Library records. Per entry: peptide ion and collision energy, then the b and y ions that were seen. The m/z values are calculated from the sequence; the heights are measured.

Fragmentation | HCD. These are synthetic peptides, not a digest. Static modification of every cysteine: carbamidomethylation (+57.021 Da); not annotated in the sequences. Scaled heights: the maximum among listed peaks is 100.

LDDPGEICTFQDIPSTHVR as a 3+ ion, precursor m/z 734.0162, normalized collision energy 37
| 175.119 | 25 | = y1
| 229.118 | 17 | = b2
| 274.187 | 3 | = y2
| 344.145 | 8 | = b3
| 348.693 | 15 | = y6^2
| 411.246 | 3 | = y3
| 512.294 | 5 | = y4
| 599.326 | 12 | = y5
| 627.262 | 9 | = b6
| 696.379 | 100 | = y6
| 740.346 | 5 | = b7
| 809.463 | 23 | = y7
| 924.490 | 14 | = y8
| 1052.548 | 14 | = y9
| 1199.617 | 8 | = y10
| 1300.664 | 7 | = y11
| 1460.695 | 7 | = y12

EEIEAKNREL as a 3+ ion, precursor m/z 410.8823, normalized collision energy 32
| 132.102 | 5 | = y1
| 330.195 | 26 | = y5^2
| 365.714 | 68 | = y6^2
| 417.246 | 17 | = y3
| 430.235 | 37 | = y7^2
| 485.751 | 5 | = b8^2
| 486.777 | 29 | = y8^2
| 531.289 | 100 | = y4
| 551.299 | 7 | = y9^2
| 659.383 | 44 | = y5
| 730.421 | 66 | = y6
| 859.463 | 41 | = y7

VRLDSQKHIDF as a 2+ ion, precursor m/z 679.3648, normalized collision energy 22
| 394.197 | 4 | = y3
| 482.770 | 22 | = b8^2
| 484.288 | 14 | = b4
| 531.256 | 23 | = y4
| 539.312 | 94 | = b9^2
| 596.825 | 100 | = b10^2
| 827.473 | 27 | = b7
| 874.442 | 9 | = y7
| 964.532 | 5 | = b8

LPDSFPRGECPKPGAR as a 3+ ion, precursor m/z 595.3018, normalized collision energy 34
| 175.119 | 22 | = y1
| 211.144 | 3 | = b2
| 313.193 | 5 | = y6^2
| 326.171 | 2 | = b3
| 393.208 | 4 | = y7^2
| 400.230 | 33 | = y4
| 564.291 | 3 | = y10^2
| 612.817 | 26 | = y11^2
| 625.378 | 9 | = y6
| 686.351 | 12 | = y12^2
| 729.867 | 70 | = y13^2
| 785.409 | 6 | = y7
| 787.381 | 100 | = y14^2
| 835.907 | 65 | = y15^2
| 971.473 | 3 | = y9

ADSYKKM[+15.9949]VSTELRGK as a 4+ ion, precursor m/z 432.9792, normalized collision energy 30
| 147.113 | 22 | = y1
| 187.071 | 47 | = b2
| 204.134 | 4 | = y2
| 237.163 | 32 | = y4^2
| 274.103 | 5 | = b3
| 301.685 | 4 | = y5^2
| 352.208 | 12 | = y6^2
| 360.235 | 8 | = y3
| 395.725 | 20 | = y7^2
| 431.583 | 12 | = y11^3
| 445.259 | 8 | = y8^2
| 473.319 | 37 | = y4
| 485.938 | 27 | = y12^3
| 514.948 | 100 | = y13^3
| 518.776 | 6 | = y9^2
| 553.291 | 72 | = y14^3
| 582.824 | 22 | = y10^2
| 602.362 | 34 | = y5
| 646.871 | 36 | = y11^2
| 693.357 | 3 | = b6
| 703.410 | 47 | = y6
| 728.403 | 10 | = y12^2
| 790.442 | 36 | = y7
| 889.510 | 9 | = y8
| 1036.546 | 3 | = y9